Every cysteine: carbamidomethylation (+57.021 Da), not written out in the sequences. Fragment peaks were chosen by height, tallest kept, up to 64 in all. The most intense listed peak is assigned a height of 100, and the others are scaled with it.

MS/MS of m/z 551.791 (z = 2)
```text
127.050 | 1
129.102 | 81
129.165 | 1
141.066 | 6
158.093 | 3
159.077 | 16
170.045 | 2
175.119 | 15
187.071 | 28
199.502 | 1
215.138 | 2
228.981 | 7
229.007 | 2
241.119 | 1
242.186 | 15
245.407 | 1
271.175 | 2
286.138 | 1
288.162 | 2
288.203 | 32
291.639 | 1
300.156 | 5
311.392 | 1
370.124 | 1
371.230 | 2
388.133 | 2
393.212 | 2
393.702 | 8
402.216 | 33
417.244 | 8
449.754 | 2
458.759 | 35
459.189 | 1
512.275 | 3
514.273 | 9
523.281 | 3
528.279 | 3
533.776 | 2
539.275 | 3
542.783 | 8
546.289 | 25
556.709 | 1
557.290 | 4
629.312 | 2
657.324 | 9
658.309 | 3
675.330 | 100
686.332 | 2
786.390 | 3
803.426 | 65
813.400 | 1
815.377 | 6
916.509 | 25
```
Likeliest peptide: unassigned
Neutral mass: 1101.567 Da

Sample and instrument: Experimental condition: organism: Metallosphaera javensis; material: whole cells; treatment: none (host monoculture). The proteins underwent trypsin digestion. Spectra were recorded on Orbitrap Exploris 480 using HCD fragmentation.